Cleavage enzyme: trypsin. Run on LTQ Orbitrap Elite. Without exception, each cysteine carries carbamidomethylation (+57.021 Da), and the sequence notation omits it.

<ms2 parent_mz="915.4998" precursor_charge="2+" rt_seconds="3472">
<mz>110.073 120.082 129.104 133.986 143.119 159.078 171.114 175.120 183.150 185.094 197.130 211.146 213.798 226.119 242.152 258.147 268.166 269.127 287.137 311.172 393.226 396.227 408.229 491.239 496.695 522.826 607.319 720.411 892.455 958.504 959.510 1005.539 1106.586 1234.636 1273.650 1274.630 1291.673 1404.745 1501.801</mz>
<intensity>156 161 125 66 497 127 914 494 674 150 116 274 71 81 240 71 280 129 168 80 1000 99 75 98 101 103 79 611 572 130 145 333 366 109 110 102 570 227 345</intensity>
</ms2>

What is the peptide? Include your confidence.
AVASPIGQTIGDIVDAFR
Est. probability: 99%

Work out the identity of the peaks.
imm. F at 120.082, a2 at 143.119, internal AS at 159.078, b2 at 171.114, y1 at 175.120, internal PI-28 at 183.150, internal SP at 185.094, internal PI at 211.146, b3 at 242.152, internal VAS at 258.147, internal PIG at 268.166, internal GQT-18 at 269.127, internal GQT at 287.137, b4-18 at 311.172, y3 at 393.226, internal PIGQ at 396.227, b5-18 at 408.229, y5 at 607.319, y6 at 720.411, y8 at 892.455, y9 at 1005.539, y10 at 1106.586, y11 at 1234.636, y12-18 at 1273.650, y12-17 at 1274.630, y12 at 1291.673, y13 at 1404.745, y14 at 1501.801

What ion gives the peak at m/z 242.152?
m/z 242.152 is due to b3, that is, the first 3 residues (AVA), charge 1+.